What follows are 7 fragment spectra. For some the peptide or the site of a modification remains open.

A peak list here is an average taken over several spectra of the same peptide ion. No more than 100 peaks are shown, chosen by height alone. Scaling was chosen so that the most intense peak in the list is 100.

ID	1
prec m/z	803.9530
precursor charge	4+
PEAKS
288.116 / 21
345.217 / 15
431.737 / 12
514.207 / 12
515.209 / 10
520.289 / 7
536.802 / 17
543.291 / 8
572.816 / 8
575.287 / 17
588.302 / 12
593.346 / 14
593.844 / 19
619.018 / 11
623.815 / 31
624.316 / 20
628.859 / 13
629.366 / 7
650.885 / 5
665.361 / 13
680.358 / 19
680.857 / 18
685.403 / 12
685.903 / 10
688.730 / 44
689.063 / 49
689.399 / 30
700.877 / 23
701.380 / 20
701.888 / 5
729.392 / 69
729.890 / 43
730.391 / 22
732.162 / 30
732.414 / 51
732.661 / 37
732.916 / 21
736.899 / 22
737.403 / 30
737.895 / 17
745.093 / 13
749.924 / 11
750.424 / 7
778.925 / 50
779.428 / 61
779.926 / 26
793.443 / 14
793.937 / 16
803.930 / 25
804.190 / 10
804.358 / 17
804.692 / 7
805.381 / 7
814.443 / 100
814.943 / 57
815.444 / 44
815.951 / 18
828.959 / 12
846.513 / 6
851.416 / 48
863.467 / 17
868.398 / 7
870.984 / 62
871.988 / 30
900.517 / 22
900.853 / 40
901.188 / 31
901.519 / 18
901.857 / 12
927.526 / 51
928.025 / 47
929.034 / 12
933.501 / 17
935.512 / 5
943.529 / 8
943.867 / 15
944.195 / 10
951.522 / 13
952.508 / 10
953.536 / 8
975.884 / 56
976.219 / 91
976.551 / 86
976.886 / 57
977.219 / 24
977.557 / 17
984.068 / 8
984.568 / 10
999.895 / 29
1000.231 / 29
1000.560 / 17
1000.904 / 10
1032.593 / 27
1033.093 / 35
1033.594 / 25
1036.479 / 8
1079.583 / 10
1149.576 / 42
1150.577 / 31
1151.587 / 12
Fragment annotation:
ion	m/z
y15²⁺	814.443
y13²⁺	729.392
y16²⁺	870.984
y14²⁺ 13C	779.428
y15²⁺ 13C	814.943
y27⁴⁺ 13C	732.414
y17²⁺	927.526
y14²⁺	778.925
y19³⁺ 13C	689.063
y17²⁺ 13C	928.025
y15²⁺ 13C2	815.444
y19³⁺	688.730
y13²⁺ 13C	729.890
b11	1149.576
y25³⁺ 13C	900.853
y27⁴⁺ 13C2	732.661
y19²⁺ 13C	1033.093
y25³⁺ 13C2	901.188
b11 13C	1150.577
b12²⁺	623.815
y19³⁺ 13C2	689.399
b14²⁺ 13C	737.403
y27⁴⁺	732.162
y19²⁺	1032.593
y14²⁺ 13C2	779.926
y19²⁺ 13C2	1033.594
y12²⁺	700.877
y13²⁺ 13C2	730.391
y25³⁺	900.517
b14²⁺	736.899
b3	288.116
y27⁴⁺ 13C3	732.916
b12²⁺ 13C	624.316
y12²⁺ 13C	701.380
b13²⁺	680.358
y15²⁺ 13C3	815.951
y25³⁺ 13C3	901.519
b13²⁺ 13C	680.857
b14²⁺ 13C2	737.895
b11²⁺	575.287
b15²⁺ 13C	793.937
y3	345.217
y26³⁺ 13C	943.867
b15²⁺	793.443
y8	951.522
y11²⁺	665.361
b16²⁺	828.959
y5	588.302
b11 13C2	1151.587
b5	514.207
y28⁴⁺	749.924
y18²⁺ 13C	984.568
y26³⁺ 13C2	944.195
y9	1079.583
y15³⁺	543.291
y18²⁺	984.068
b10	1036.479
y26³⁺	943.529
b8	868.398
y12²⁺ 13C2	701.888
Candidates, best first:
1. SEAPEPTRPAIPILLAVGAIHQHLIQN[Deamidated]GLR - 0.90
2. SEAPEPTRPAIPILLAVGAIHQHLIQ[Deamidated]NGLR - 0.05
The doubt is over which residue is modified.
Calculated mass: 3211.7830 Da | Order not shown by the fragments: S1-E2, P6-R8, P9-A10, I20-H21, H23-I25, Q26-N27, G28-R30

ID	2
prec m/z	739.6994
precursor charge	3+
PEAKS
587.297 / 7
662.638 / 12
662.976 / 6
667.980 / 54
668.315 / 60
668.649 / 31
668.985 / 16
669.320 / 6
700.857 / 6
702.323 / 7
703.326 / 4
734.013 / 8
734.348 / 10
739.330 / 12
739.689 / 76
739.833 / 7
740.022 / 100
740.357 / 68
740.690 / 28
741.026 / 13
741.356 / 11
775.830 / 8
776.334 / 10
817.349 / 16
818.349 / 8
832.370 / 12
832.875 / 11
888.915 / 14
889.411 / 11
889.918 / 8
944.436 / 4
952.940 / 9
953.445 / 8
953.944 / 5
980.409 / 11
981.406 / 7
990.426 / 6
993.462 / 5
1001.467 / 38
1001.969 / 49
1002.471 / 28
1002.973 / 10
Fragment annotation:
ion	m/z
p³⁺ 13C	740.022
p³⁺	739.689
p³⁺ 13C2	740.357
y17³⁺ 13C	668.315
y17³⁺	667.980
y17²⁺ 13C	1001.969
y17²⁺	1001.467
y17³⁺ 13C2	668.649
y17²⁺ 13C2	1002.471
p³⁺ 13C3	740.690
y7	817.349
y17³⁺ 13C3	668.985
y15²⁺	888.915
y14²⁺	832.370
y14²⁺ 13C	832.875
y15²⁺ 13C	889.411
y8	980.409
p-NH3³⁺ 13C	734.348
y13²⁺ 13C	776.334
y17²⁺ 13C3	1002.973
y16²⁺	952.940
y13²⁺	775.830
y7 13C	818.349
p-NH3³⁺	734.013
y15²⁺ 13C2	889.918
y16²⁺ 13C	953.445
y8 13C	981.406
y6	702.323
y5	587.297
b12²⁺	700.857
y16²⁺ 13C2	953.944
y6 13C	703.326
b17-H2O²⁺	944.436
Candidates, best first:
1. SKPQLIATFNHYN[Deamidated]DAFGHR - 0.99
Calculated mass: 2216.0763 Da | Order not shown by the fragments: S1-K2, A7-H11, A15-R19

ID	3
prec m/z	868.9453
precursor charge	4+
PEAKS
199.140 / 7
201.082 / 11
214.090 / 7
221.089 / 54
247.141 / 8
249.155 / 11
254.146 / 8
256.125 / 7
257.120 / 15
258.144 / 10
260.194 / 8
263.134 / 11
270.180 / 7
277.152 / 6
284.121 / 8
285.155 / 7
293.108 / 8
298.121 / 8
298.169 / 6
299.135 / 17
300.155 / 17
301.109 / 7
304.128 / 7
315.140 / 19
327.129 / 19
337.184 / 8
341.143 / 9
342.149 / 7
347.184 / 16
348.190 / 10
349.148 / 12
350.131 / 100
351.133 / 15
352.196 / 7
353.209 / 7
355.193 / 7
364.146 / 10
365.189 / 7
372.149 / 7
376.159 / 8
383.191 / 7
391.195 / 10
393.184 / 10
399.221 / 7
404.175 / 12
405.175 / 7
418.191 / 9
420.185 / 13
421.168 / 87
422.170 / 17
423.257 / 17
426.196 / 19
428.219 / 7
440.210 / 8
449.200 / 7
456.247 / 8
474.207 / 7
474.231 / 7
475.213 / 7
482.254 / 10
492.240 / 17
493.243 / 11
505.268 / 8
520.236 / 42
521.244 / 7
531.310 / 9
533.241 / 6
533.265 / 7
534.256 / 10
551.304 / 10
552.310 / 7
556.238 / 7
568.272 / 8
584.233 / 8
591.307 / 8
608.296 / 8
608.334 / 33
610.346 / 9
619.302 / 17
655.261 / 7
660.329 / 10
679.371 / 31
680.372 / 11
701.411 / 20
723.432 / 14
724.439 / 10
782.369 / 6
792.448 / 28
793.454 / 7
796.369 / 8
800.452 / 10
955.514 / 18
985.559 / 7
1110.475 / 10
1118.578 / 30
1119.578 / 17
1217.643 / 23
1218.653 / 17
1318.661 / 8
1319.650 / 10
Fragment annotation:
ion	m/z
y7	701.411
y3	347.184
b4	393.184
y2-H2O	258.144
b10	1110.475
y5	531.310
b15²⁺	796.369
a4	365.189
b3	256.125
y10	985.559
Candidates, best first:
1. TPGHPENFETPGVEVTTGPLGQ[Deamidated]GIANAVGLALAEK - 0.80
2. TPGHPENFETPGVEVTTGPLGQGIAN[Deamidated]AVGLALAEK - 0.10
The doubt is over which residue is modified.

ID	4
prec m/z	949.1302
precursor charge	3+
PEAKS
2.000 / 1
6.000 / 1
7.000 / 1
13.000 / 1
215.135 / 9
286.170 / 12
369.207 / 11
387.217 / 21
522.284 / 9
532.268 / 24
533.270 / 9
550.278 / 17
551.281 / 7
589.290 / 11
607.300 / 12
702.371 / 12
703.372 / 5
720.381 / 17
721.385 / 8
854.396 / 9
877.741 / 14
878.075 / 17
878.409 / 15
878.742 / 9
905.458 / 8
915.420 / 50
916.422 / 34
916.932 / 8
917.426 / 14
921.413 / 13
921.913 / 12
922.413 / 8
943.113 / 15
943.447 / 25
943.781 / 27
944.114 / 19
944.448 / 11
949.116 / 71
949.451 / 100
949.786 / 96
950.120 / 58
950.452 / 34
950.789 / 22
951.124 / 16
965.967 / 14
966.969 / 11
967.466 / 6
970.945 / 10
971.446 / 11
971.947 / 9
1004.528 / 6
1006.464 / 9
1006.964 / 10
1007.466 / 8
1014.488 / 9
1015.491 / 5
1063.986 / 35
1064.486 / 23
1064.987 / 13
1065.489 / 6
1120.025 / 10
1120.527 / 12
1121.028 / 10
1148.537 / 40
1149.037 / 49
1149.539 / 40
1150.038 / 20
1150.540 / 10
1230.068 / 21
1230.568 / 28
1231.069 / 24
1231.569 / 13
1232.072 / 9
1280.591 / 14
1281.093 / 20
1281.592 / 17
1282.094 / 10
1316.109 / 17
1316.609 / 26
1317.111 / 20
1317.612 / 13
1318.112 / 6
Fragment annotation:
ion	m/z
p³⁺ 13C	949.451
p³⁺ 13C2	949.786
p³⁺	949.116
p³⁺ 13C3	950.120
y8	915.420
y21²⁺ 13C	1149.037
y21²⁺ 13C2	1149.539
y21²⁺	1148.537
y8 13C	916.422
y22²⁺ 13C	1230.568
p-H2O³⁺ 13C2	943.781
y24²⁺ 13C	1316.609
p-H2O³⁺ 13C	943.447
b5-H2O	532.268
y22²⁺ 13C2	1231.069
b4	387.217
y22²⁺	1230.068
y23²⁺ 13C	1281.093
y24²⁺ 13C2	1317.111
y21²⁺ 13C3	1150.038
p-H2O³⁺ 13C3	944.114
y24²⁺	1316.109
b7	720.381
y24³⁺ 13C	878.075
b5	550.278
y23²⁺ 13C2	1281.592
p-H2O³⁺	943.113
y24³⁺ 13C2	878.409
y23²⁺	1280.591
y8 13C2	917.426
y24³⁺	877.741
b18²⁺	965.967
y24²⁺ 13C3	1317.612
y16²⁺	921.413
y22²⁺ 13C3	1231.569
b7-H2O	702.371
y20²⁺ 13C	1120.527
b6	607.300
y16²⁺ 13C	921.913
b3	286.170
b4-H2O	369.207
b6-H2O	589.290
y17²⁺ 13C	971.446
y17²⁺	970.945
y18²⁺ 13C	1006.964
y20²⁺ 13C2	1121.028
y20²⁺	1120.025
y23²⁺ 13C3	1282.094
y24³⁺ 13C3	878.742
y9	1014.488
b5-H2O 13C	533.270
a5	522.284
b2	215.135
y18²⁺	1006.464
y17²⁺ 13C2	971.947
b7 13C	721.385
y18²⁺ 13C2	1007.466
b9	905.458
y16²⁺ 13C2	922.413
b5 13C	551.281
b10	1004.528
b7-H2O 13C	703.372
y9 13C	1015.491
Candidates, best first:
1. TLATYGINAVC[Carbamidomethyl]THLGC[Carbamidomethyl]VVPWNGAENK - 0.90
Calculated mass: 2844.3687 Da | Order not shown by the fragments: T1-L2, C11-V17, P19-K26

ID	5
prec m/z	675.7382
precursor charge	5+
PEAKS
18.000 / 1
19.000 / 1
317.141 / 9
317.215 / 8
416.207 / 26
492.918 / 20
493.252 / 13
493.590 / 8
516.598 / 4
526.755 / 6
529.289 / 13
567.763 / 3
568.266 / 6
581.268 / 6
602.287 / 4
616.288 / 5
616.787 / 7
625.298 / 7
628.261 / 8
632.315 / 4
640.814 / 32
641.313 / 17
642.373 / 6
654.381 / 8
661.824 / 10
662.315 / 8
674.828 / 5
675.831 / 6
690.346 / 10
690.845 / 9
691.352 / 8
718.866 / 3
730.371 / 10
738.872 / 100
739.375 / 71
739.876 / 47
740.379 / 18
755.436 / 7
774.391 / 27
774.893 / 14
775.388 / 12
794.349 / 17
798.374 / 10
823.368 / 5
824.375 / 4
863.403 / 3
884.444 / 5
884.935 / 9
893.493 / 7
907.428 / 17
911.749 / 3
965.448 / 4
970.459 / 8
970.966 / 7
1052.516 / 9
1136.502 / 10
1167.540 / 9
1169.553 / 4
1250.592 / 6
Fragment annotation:
ion	m/z
y13²⁺	738.872
y13²⁺ 13C	739.375
y13²⁺ 13C2	739.876
y11²⁺	640.814
y14²⁺	774.391
b4	416.207
y13³⁺	492.918
y13²⁺ 13C3	740.379
y11²⁺ 13C	641.313
y14²⁺ 13C	774.893
y13³⁺ 13C	493.252
b5	529.289
y14²⁺ 13C2	775.388
y12²⁺	690.346
y13-NH3²⁺	730.371
b12²⁺	661.824
y10	1167.540
b3	317.141
y16²⁺ 13C	884.935
y9	1052.516
y12²⁺ 13C	690.845
y18²⁺	970.459
y12²⁺ 13C2	691.352
y6	654.381
y13³⁺ 13C2	493.590
y3	317.215
b12²⁺ 13C	662.315
y7	755.436
y18²⁺ 13C	970.966
internal PGQIGN[Deamidated]	568.266
y9²⁺	526.755
b6	642.373
y16²⁺	884.444
y14³⁺	516.598
y25³⁺	911.749
Candidates, best first:
1. TSQVIIM[Oxidation]NHPGQIGN[Deamidated]GYAPVLDC[Carbamidomethyl]HTSHIAVK - 0.90
2. TSQVIIM[Oxidation]N[Deamidated]HPGQIGNGYAPVLDC[Carbamidomethyl]HTSHIAVK - 0.05
The doubt is over which residue is modified.
Calculated mass: 3373.6547 Da | Order not shown by the fragments: T1-Q3, M7-Q12, G14-N15, G16-Y17, C23-H24, S26-I28, A29-K31

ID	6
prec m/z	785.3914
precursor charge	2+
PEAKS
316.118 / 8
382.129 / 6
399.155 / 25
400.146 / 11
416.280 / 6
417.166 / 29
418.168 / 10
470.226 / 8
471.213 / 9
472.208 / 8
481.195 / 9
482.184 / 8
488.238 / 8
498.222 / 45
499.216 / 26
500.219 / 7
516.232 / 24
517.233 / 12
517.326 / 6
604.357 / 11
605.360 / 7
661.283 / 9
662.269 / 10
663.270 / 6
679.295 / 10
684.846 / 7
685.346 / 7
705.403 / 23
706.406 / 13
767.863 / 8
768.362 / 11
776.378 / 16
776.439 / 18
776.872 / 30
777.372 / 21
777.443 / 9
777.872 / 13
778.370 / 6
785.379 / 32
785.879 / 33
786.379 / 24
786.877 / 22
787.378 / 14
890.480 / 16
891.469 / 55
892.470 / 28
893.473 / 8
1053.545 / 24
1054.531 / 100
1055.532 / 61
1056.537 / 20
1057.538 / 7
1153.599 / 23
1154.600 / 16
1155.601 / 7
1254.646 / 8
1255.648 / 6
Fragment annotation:
ion	m/z
y10	1054.531
y10 13C	1055.532
y9	891.469
b5-H2O	498.222
p²⁺ 13C	785.879
p²⁺	785.379
p-NH3²⁺	776.872
b4	417.166
y9 13C	892.470
b4-H2O	399.155
b5	516.232
p²⁺ 13C2	786.379
y7	705.403
y11	1153.599
p²⁺ 13C3	786.877
p-NH3²⁺ 13C	777.372
y10 13C2	1056.537
y8	776.439
p-H2O²⁺	776.378
y11 13C	1154.600
p-NH3²⁺ 13C2	777.872
y7 13C	706.406
b5 13C	517.233
b4-NH3	400.146
y6	604.357
b6-NH3	662.269
b6	679.295
b4 13C	418.168
y8 13C	777.443
b6-H2O	661.283
a5	488.238
y9 13C2	893.473
b3	316.118
y12	1254.646
y10 13C3	1057.538
y6 13C	605.360
y13²⁺	684.846
y13²⁺ 13C	685.346
y11 13C2	1155.601
p-NH3²⁺ 13C3	778.370
y4	416.280
b6-NH3 13C	663.270
y12 13C	1255.648
y5	517.326
Candidates, best first:
1. SNNTVYN[Deamidated]ATSTGIVK - 0.99
Calculated mass: 1568.7682 Da | Order not shown by the fragments: S1-N2, G12-K15

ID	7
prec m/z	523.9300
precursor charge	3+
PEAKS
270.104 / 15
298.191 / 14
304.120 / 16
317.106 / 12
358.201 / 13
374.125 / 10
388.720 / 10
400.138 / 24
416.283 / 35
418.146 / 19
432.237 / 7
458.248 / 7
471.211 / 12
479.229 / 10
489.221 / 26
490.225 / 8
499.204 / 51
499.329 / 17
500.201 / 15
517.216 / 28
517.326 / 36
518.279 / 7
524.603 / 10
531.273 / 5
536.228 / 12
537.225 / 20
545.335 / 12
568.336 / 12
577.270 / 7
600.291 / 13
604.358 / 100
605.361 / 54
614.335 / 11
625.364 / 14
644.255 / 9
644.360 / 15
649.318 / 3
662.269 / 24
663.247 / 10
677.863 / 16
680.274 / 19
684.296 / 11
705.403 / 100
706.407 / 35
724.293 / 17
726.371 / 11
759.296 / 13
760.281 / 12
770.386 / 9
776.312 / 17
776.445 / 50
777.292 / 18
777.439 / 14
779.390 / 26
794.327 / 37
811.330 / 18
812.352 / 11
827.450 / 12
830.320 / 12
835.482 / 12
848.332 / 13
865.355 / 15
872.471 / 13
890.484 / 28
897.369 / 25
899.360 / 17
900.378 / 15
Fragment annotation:
ion	m/z
y6	604.358
y7	705.403
y6 13C	605.361
b5-H2O	499.204
y8	776.445
b7	794.327
y5	517.326
y7 13C	706.407
y4	416.283
b5	517.216
y9	890.484
a5	489.221
b6-H2O	662.269
b4-H2O	400.138
b4	418.146
b6	680.274
b7-NH3	777.292
y5-H2O	499.329
b7-H2O	776.312
b8	865.355
b5-NH3	500.201
y8 13C	777.439
b8-NH3	848.332
y9-H2O	872.471
b3	317.106
y8²⁺	388.720
b6-NH3	663.247
a5 13C	490.225
y10-H2O²⁺	518.279
Candidates, best first:
1. SN[Deamidated]NTVYNATSTGIVK - 0.60
2. SNN[Deamidated]TVYNATSTGIVK - 0.40
The doubt is over which residue is modified.

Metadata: The sample material stems from Zea mays. MS2 fragmentation method: CID.